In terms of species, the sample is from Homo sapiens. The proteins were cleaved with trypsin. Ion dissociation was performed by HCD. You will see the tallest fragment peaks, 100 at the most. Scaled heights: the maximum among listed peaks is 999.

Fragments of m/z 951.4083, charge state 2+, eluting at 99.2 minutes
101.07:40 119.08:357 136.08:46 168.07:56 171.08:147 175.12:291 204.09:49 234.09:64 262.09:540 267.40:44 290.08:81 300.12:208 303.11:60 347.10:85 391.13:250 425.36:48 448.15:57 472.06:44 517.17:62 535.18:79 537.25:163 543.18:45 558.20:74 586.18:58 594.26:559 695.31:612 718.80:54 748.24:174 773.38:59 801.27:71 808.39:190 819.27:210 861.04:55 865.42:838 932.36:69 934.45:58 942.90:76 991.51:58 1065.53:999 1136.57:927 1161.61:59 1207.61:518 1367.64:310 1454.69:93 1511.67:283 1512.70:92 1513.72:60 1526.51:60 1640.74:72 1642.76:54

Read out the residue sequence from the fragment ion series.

The precursor ion (m/z 951.4083, charge 2+) has a neutral mass of 1900.802 Da.

From the C-terminus, the y series, with water plus one proton (19.018) as its origin:
y1 175.12: +156.10 = R
y ion 537.25: +362.13 = a gap (residues unknown)
y ion 594.26: +57.01 = G
y ion 695.31: +101.05 = T
y ion 808.39: +113.08 = L/I
y ion 865.42: +57.03 = G
y ion 1065.53: +200.11 = a gap consistent with L/I + S, or T + V
y ion 1136.57: +71.04 = A
y ion 1207.61: +71.04 = A
y ion 1367.64: +160.03 = C(+57.02)
y ion 1454.69: +87.05 = S
y ion 1640.74: +186.05 = a gap consistent with A + D, or E + G
Intact peptide (MH+) less the final y ion: 261.07 = a gap consistent with C(+57.02) + T, or M(+15.99) + N

Beginning at a proton (1.007), read the b ions from the N-terminus:
b2 262.09: +261.08 = a gap consistent with C(+57.02) + T, or M(+15.99) + N
b3 391.13: +129.04 = perhaps E
b4 448.15: +57.02 = G
b5 535.18: +87.03 = S

Combined: [261.08 Da][129.04 Da]GSC[Carbamidomethyl]AA[200.11 Da]GLTG[362.13 Da]R. These steps give only the mass of each gap. L is written for L/I.

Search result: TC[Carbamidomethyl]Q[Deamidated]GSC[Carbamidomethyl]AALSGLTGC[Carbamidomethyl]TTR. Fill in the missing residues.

The gap of 261.08 is TC[Carbamidomethyl], calculated 261.078.
The gap of 129.04 is Q[Deamidated], calculated 129.043.
The gap of 200.11 is LS, calculated 200.116.
The gap of 362.13 is C[Carbamidomethyl]TT, calculated 362.126.
Its calculated mass is 1900.808 Da, and the precursor gives 1900.802.

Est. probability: 0.99
Peak labels: y1 at 175.12, a2 at 234.09, b2 at 262.09, C[Carbamidomethyl]Q[Deamidated] internal at 290.08, C[Carbamidomethyl]AA internal at 303.11, b3 at 391.13, b4 at 448.15, b5-H2O at 517.17, b5 at 535.18, y4 at 537.25, y5 at 594.26, y6 at 695.31, b7-H2O at 748.24, y7 at 808.39, b8-H2O at 819.27, y8 at 865.42, b9-H2O at 932.36, y9-H2O at 934.45, parent-NH3++ at 942.90, y10 at 1065.53, y11 at 1136.57, y12 at 1207.61, y13 at 1367.64, y14 at 1454.69, y15 at 1511.67, y16 at 1640.74